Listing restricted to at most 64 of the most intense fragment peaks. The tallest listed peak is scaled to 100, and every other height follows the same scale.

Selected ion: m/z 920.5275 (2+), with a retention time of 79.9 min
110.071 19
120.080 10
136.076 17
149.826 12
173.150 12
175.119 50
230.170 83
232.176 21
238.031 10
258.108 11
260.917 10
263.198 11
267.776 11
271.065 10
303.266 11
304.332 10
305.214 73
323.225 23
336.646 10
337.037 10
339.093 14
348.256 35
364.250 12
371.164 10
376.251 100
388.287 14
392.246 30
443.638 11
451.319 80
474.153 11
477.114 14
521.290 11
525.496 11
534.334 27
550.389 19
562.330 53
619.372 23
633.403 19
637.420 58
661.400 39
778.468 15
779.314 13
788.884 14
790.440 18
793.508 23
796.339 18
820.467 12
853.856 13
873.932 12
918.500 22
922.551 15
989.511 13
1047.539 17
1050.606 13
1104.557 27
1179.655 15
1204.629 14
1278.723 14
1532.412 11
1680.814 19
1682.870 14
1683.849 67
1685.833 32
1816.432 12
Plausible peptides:
* (tmtpro)-AWVEQEGVSVK(tmtpro) [0.99]
Modified residues: a TMTpro tag on the N-terminus and a TMTpro tag on K11 | Molecular formula: C71[13C]14H136N16[15N]4O24 | Calculated mass: 1839.0387 Da | Intensity explained: 47% | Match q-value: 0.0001 | Organism: Mus musculus | Neutral mass: 1839.040 Da
Explained peaks: 258.11 -> int(EQ); 305.21 -> whole tag; 348.26 -> a1; 376.25 -> b1; 451.32 -> y1; 534.33 -> a2; 550.39 -> y2; 562.33 -> b2; 633.40 -> a3; 637.42 -> y3; 661.40 -> b3; 790.44 -> b4; 793.51 -> y5; 918.50 -> b5; 922.55 -> y6; 1047.54 -> b6; 1050.61 -> y7; 1104.56 -> b7; 1179.66 -> y8; 1278.72 -> y9

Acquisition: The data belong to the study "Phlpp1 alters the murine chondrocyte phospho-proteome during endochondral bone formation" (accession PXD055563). The biological source of the sample is Mus musculus. Recorded for this sample: material: chondrocytes; extract: total protein (unenriched); fraction: 04. enzyme=trypsin. Tandem mass spectra were obtained on Orbitrap Fusion Lumos.